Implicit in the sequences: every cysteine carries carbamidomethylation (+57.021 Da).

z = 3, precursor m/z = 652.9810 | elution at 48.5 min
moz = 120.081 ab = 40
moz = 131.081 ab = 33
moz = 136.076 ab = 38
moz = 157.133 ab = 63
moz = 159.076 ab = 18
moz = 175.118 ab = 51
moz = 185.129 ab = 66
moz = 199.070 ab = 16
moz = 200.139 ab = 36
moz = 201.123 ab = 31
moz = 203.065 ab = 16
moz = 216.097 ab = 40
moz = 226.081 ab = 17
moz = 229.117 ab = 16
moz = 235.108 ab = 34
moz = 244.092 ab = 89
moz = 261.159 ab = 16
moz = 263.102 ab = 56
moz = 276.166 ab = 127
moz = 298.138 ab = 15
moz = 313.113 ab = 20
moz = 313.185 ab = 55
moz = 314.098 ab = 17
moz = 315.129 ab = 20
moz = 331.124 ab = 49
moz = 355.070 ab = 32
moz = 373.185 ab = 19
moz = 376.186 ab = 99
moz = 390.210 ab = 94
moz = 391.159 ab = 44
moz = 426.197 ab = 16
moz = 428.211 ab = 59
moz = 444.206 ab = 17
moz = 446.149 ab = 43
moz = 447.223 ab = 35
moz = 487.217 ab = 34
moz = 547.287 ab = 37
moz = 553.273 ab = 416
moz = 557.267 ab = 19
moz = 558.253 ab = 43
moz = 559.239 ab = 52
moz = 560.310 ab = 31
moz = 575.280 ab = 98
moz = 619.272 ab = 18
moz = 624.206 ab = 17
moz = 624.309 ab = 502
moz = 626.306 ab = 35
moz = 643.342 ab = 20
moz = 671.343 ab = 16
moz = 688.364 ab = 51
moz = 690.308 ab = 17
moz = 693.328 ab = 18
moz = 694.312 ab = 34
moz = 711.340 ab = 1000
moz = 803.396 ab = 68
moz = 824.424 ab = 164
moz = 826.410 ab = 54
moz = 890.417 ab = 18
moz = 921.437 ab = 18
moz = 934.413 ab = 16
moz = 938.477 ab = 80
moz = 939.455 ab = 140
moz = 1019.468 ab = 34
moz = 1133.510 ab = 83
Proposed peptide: LAQDFLDSQN[+0.9840]LSAYNTR
Estimated confidence: 60%
Alternative assignments: LAQDFLDSQ[+0.9840]NLSAYNTR (40%)
From protein: Dipeptidyl peptidase 3 (DPP3, Q9NY33)
Ions assigned, taking the likeliest candidate:
moz = 120.081 ab = 40 ann = immonium F
moz = 131.081 ab = 33 ann = internal SA-CO
moz = 136.076 ab = 38 ann = immonium Y
moz = 157.133 ab = 63 ann = a2
moz = 159.076 ab = 18 ann = internal SA
moz = 175.118 ab = 51 ann = y1
moz = 185.129 ab = 66 ann = b2
moz = 199.070 ab = 16 ann = ?
moz = 200.139 ab = 36 ann = ?
moz = 201.123 ab = 31 ann = internal LS
moz = 203.065 ab = 16 ann = internal DS
moz = 216.097 ab = 40 ann = internal SQ
moz = 226.081 ab = 17 ann = ?
moz = 229.117 ab = 16 ann = internal LD
moz = 235.108 ab = 34 ann = internal AY
moz = 244.092 ab = 89 ann = internal QD
moz = 261.159 ab = 16 ann = internal FL
moz = 263.102 ab = 56 ann = internal DF
moz = 276.166 ab = 127 ann = y2
moz = 298.138 ab = 15 ann = ?
moz = 313.113 ab = 20 ann = internal DSQ-H2O
moz = 313.185 ab = 55 ann = b3
moz = 314.098 ab = 17 ann = ?
moz = 315.129 ab = 20 ann = internal AQD
moz = 331.124 ab = 49 ann = internal DSQ
moz = 355.070 ab = 32 ann = ?
moz = 373.185 ab = 19 ann = y3-NH3
moz = 376.186 ab = 99 ann = internal DFL
moz = 390.210 ab = 94 ann = y3
moz = 391.159 ab = 44 ann = internal QDF
moz = 426.197 ab = 16 ann = ?
moz = 428.211 ab = 59 ann = b4
moz = 444.206 ab = 17 ann = internal LDSQ
moz = 446.149 ab = 43 ann = internal DSQN[+0.9840]
moz = 447.223 ab = 35 ann = ?
moz = 487.217 ab = 34 ann = ?
moz = 547.287 ab = 37 ann = a5
moz = 553.273 ab = 416 ann = y4
moz = 557.267 ab = 19 ann = b5-H2O
moz = 558.253 ab = 43 ann = b5-NH3
moz = 559.239 ab = 52 ann = ?
moz = 560.310 ab = 31 ann = ?
moz = 575.280 ab = 98 ann = b5
moz = 619.272 ab = 18 ann = ?
moz = 624.206 ab = 17 ann = ?
moz = 624.309 ab = 502 ann = y5
moz = 626.306 ab = 35 ann = ?
moz = 643.342 ab = 20 ann = ?
moz = 671.343 ab = 16 ann = b6-NH3
moz = 688.364 ab = 51 ann = b6
moz = 690.308 ab = 17 ann = ?
moz = 693.328 ab = 18 ann = y6-H2O
moz = 694.312 ab = 34 ann = y6-NH3
moz = 711.340 ab = 1000 ann = y6
moz = 803.396 ab = 68 ann = b7
moz = 824.424 ab = 164 ann = y7
moz = 826.410 ab = 54 ann = ?
moz = 890.417 ab = 18 ann = b8
moz = 921.437 ab = 18 ann = y8-H2O
moz = 934.413 ab = 16 ann = ?
moz = 938.477 ab = 80 ann = ?
moz = 939.455 ab = 140 ann = y8
moz = 1019.468 ab = 34 ann = ?
moz = 1133.510 ab = 83 ann = b10

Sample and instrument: The origin of the sample is Homo sapiens. Digest: trypsin. The peptide ions were fragmented by HCD.